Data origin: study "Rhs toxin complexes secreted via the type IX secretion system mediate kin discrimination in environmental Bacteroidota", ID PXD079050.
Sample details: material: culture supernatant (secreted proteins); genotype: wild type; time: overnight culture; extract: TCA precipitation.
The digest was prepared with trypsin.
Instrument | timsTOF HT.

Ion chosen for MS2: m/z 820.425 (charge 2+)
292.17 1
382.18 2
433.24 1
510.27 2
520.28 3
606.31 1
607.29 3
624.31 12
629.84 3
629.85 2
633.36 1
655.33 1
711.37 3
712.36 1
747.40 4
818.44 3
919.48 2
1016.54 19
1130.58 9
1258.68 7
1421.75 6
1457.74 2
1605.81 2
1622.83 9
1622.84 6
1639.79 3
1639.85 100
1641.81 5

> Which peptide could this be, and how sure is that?
FAYKNPTANISASQK, 0.99

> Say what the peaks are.
1639.85  precursor
1016.54  y10
624.31  b5
1130.58  y11
1258.68  y12
1421.75  y13
747.40  y7
629.84  y12++
711.37  y13++
520.28  y5
818.44  y8
607.29  b5-NH3
382.18  b3
510.27  b4
919.48  y9
633.36  y6
606.31  b5-H2O
433.24  y4